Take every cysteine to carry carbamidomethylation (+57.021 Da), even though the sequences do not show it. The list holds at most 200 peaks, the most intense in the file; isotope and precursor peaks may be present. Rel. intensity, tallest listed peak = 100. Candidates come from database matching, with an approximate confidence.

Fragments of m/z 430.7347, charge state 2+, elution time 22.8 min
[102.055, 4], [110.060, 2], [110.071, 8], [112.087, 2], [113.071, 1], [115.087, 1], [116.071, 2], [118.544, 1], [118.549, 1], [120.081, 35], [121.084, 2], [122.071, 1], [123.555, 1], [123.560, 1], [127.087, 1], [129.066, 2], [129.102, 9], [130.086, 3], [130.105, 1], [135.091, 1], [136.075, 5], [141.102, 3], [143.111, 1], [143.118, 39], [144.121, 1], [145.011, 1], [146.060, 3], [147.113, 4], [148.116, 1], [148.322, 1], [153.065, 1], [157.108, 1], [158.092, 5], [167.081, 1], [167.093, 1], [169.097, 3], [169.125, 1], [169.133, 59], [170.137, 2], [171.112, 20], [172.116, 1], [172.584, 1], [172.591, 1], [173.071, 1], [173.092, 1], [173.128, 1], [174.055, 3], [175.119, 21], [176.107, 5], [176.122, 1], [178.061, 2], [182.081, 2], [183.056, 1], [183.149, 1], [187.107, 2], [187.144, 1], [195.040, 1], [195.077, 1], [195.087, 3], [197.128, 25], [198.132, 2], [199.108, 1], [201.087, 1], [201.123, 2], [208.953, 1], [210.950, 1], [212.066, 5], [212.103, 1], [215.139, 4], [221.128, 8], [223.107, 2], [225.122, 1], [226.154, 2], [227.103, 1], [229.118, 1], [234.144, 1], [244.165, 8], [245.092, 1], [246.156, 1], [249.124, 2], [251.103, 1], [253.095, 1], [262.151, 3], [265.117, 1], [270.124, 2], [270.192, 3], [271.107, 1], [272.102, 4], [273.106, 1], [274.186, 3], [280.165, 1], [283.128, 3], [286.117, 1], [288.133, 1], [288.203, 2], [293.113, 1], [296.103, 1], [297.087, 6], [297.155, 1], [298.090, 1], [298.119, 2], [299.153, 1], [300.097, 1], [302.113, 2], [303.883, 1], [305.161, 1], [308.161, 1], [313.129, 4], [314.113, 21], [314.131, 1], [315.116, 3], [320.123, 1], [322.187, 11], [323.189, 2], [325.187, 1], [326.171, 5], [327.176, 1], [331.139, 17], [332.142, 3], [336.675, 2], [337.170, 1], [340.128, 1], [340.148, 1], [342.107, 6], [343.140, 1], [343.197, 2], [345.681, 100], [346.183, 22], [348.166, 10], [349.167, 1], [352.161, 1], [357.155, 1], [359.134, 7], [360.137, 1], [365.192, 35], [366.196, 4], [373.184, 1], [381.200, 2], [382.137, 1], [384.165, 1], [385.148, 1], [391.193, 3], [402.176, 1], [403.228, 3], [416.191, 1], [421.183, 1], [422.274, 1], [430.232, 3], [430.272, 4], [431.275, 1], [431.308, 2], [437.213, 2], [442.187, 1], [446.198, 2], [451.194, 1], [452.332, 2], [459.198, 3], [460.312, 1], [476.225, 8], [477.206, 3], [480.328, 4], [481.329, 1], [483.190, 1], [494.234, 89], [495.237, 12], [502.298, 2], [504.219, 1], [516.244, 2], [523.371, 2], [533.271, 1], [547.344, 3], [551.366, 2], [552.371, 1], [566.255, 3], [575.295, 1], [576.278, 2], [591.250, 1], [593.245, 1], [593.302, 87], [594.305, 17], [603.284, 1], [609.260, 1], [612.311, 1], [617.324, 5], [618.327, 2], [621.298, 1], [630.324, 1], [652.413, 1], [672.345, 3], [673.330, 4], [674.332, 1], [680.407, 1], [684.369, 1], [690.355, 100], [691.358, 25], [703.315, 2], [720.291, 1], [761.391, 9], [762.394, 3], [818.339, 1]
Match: VAPVEW[Trp->Kynurenin]R (confidence 0.90)
Chemical formula: C39H61N11O11
Matched intensity: 69%
Backbone bonds with an ion: 6 of 6
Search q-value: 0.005
From protein: Obscurin (OBSCN, Q5VST9)
Location: 3476-3482
Protein's organism: Homo sapiens
Observed mass: 859.455 Da
Order not fixed by the main ion series: none
Annotated peaks:
690.36	y5
345.68	y5 2+
494.23	y3
593.30	y4
169.13	internal PV-CO
143.12	a2
365.19	y2
691.36	y5 M+1
197.13	internal PV
346.18	y5 2+ M+1
175.12	y1
171.11	b2
594.31	y4 M+1
495.24	y3 M+1
348.17	y2-NH3
761.39	y6
476.23	y3-H2O
326.17	internal PVE
158.09	y1-NH3
102.06	E immonium
366.20	y2 M+1
673.33	y5-NH3
477.21	y3-NH3
169.10	internal AP
141.10	internal AP-CO
672.35	y5-H2O
762.39	y6 M+1
170.14	internal PV-CO M+1
336.68	y5-H2O 2+
381.20	y6 2+
112.09	R-NH3 immonium
201.12	internal VE-CO
198.13	internal PV M+1
576.28	y4-NH3
516.24	internal PVEW[Trp->Kynurenin]
302.11	internal EW[Trp->Kynurenin]-H2O
320.12	internal EW[Trp->Kynurenin]
229.12	internal VE
674.33	y5-NH3 M+1
157.11	y1-H2O
575.30	y4-H2O
172.12	b2 M+1
144.12	a2 M+1
349.17	y2-NH3 M+1
176.12	y1 M+1
297.16	y4 2+
337.17	y5-NH3 2+
327.18	internal PVE M+1
308.16	internal PVE-H2O

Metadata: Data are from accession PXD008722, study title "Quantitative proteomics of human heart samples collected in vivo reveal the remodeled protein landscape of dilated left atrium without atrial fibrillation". Derived from Homo sapiens. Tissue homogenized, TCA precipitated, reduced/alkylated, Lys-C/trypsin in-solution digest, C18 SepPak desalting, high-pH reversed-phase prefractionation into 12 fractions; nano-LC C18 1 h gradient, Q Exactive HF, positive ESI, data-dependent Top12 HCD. Conditions of this sample: material: right atrium biopsy; clinical group: mitral valve regurgitation; fraction: 9. The digesting enzyme was trypsin. Precursors were fragmented using HCD.